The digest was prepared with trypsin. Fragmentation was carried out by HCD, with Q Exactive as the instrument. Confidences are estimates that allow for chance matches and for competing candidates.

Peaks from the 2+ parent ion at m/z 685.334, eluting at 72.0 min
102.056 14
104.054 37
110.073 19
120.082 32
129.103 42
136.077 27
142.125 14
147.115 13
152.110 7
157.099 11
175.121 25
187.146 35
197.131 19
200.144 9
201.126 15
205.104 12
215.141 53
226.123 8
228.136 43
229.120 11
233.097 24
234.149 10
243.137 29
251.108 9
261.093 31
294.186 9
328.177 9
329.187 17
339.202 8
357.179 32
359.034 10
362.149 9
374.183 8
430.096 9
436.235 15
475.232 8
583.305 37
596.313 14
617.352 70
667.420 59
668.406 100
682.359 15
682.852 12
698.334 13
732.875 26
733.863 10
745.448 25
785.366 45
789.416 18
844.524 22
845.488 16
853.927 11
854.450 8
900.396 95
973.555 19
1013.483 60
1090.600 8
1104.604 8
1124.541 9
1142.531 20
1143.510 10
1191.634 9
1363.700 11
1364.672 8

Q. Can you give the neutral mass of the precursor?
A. A neutral mass of 1368.653 Da follows from (m/z − 1.00728) × 2.

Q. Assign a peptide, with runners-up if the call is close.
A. GGLEIDSDFGGFR [very strong, 99%]

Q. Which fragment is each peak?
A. 175.121 (y1) | 436.235 (y4) | 583.305 (y5) | 698.334 (y6) | 785.366 (y7) | 900.396 (y8) | 1013.483 (y9) | 1142.531 (y10) | 228.136 (b3) | 357.179 (b4) | 200.144 (a3) | 329.187 (a4) | 102.056 (immonium E) | 120.082 (immonium F)

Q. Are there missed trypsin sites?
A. No, none.

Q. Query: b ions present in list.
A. b3 and b4.